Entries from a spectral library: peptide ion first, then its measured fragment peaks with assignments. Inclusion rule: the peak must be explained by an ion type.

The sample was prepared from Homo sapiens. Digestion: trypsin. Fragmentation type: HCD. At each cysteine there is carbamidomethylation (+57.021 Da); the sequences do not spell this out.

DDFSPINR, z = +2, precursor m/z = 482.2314
-----
m/z 120.081 intensiteit 804 <immonium F>,
m/z 175.120 intensiteit 30 <y(1)>,
m/z 203.066 intensiteit 146 <a(2)>,
m/z 207.113 intensiteit 34 <int(FS-CO)>,
m/z 217.097 intensiteit 12 <int(FS-H2O)>,
m/z 231.063 intensiteit 195 <b(2)>,
m/z 235.108 intensiteit 156 <int(FS)>,
m/z 289.163 intensiteit 25 <y(2)>,
m/z 350.136 intensiteit 30 <a(3)>,
m/z 360.121 intensiteit 72 <b(3)-H2O>,
m/z 378.130 intensiteit 133 <b(3)>,
m/z 447.152 intensiteit 61 <b(4)-H2O>,
m/z 465.163 intensiteit 102 <b(4)>,
m/z 499.300 intensiteit 999 <y(4)>,
m/z 568.317 intensiteit 19 <y(5)-H2O>,
m/z 586.333 intensiteit 617 <y(5)>,
m/z 733.400 intensiteit 239 <y(6)>
-----
Posterior probability: 0.99